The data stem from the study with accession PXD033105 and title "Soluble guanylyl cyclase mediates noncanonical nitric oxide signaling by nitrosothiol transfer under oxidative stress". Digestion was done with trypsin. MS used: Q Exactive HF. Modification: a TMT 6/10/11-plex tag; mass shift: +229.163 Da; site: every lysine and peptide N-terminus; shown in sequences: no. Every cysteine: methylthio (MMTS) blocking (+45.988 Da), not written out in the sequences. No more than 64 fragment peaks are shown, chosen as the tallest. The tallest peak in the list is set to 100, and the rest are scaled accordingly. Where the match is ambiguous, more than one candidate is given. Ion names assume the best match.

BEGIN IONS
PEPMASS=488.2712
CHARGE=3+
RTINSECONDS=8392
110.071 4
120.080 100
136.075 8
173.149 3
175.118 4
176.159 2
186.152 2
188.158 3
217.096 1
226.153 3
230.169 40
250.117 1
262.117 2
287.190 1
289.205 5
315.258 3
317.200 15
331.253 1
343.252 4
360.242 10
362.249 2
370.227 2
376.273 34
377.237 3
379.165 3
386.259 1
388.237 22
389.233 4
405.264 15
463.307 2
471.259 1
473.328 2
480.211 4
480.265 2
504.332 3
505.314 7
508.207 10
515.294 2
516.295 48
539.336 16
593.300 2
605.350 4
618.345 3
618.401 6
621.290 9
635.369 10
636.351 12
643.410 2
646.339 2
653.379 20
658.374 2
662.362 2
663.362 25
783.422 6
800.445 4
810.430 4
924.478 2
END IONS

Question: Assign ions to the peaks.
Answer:
ion	m/z
y1 +K	376.273
y2 +Y	539.336
y3 +N	653.379
y4 +F	800.445
b1 +S	317.200
b2 +A	388.237
b3 +Q	516.295
b4 +F	663.362
b5 +F	810.430
b6 +N	924.478
y3-H2O	635.369
y3-NH3	636.351
y4-NH3	783.422
b2-H2O	370.227
b4-NH3	646.339
a1	289.205
a2	360.242
internal FN	262.117
immonium F	120.080
immonium Y	136.075
cleaved tag	230.169

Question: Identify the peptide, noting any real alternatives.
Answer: SAQFFNYK (prob. 99%)

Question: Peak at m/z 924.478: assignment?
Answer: Ion: b6. m/z: 924.478. Corresponds to the first 6 residues (SAQFFN), charge 1+.

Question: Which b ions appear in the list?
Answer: b1, b2, b3, b4, b5 and b6.